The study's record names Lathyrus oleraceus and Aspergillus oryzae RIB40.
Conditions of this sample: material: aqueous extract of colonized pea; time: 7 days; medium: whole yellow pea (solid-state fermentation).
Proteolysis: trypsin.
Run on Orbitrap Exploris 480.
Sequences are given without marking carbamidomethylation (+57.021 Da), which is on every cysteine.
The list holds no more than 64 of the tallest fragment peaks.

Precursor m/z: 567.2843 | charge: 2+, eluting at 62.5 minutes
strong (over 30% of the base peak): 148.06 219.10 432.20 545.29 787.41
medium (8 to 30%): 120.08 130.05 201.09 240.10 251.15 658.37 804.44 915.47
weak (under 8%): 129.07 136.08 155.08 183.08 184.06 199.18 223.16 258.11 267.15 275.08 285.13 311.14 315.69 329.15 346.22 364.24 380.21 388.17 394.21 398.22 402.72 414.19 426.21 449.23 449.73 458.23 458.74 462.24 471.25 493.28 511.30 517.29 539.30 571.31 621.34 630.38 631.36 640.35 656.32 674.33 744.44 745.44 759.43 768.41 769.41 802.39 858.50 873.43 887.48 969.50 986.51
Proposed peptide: FFHLLEQAE (almost certain, 99%)
Formula: C54H76N12O15; Calculated mass: 1132.5553 Da; Mass error: -1.1 ppm; Protein: DNA, SC003 (AO090003001302, Q2UJA0); Protein positions: 93-101; Taxon: Aspergillus oryzae; Neutral mass: 1132.554 Da; Residues the ladder does not order: F1-H3
Annotation: 148.06 is y1 | 432.20 is b3 | 219.10 is y2 | 545.29 is b4 | 787.41 is b6 | 658.37 is b5 | 130.05 is y1-H2O | 120.08 is immonium F | 915.47 is b7 | 251.15 is internal HL | 240.10 is internal EQ-H2O | 201.09 is y2-H2O | 517.29 is a4 | 394.21 is b6++ | 986.51 is b8 | 398.22 is internal FHL | 630.38 is a5 | 258.11 is internal EQ | 329.15 is y3-H2O | 449.73 is b7-NH3++ | 769.41 is b6-H2O | 449.23 is b7-H2O++ | 493.28 is internal HLLE | 511.30 is internal FHLL | 364.24 is internal HLL | 223.16 is internal HL-CO | 414.19 is b3-H2O | 285.13 is internal FH | 887.48 is a7 | 267.15 is a2